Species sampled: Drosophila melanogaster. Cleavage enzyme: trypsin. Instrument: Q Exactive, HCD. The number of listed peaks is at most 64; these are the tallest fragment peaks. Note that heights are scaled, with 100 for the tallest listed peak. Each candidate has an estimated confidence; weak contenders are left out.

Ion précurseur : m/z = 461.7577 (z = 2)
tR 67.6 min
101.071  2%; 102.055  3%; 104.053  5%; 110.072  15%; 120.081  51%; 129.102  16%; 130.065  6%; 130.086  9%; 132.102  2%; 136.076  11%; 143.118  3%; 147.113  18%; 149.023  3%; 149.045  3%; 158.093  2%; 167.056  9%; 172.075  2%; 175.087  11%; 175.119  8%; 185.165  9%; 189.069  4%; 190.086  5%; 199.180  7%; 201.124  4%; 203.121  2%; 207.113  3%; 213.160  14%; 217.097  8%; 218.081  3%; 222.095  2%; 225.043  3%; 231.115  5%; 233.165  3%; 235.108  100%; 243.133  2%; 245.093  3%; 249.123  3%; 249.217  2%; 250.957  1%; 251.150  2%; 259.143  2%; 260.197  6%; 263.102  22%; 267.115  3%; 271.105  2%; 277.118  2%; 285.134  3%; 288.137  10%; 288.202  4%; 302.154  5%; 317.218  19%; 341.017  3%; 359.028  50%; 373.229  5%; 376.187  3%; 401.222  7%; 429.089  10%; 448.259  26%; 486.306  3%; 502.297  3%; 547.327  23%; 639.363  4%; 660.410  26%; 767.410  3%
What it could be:
1. DFLVMGLK (confident)
PTMs: none
Formula: C43H71N9O11S
Calculated mass: 921.4994 Da
Share of listed intensity explained: 63%
Taxon: Drosophila melanogaster
Matched peaks: y1 147.113 | y2 260.197 | y3 317.218 | y4 448.259 | y5 547.327 | y6 660.410 | b2 263.102 | b3 376.187 | y1-H2O 129.102 | y1-NH3 130.086 | b2-H2O 245.093 | a2 235.108 | LV-CO internal 185.165 | MG internal 189.069 | VM-CO internal 203.121 | LV internal 213.160 | VM internal 231.115 | VMG internal 288.137 | MGL internal 302.154 | LVMG internal 401.222 | M immonium 104.053 | F immonium 120.081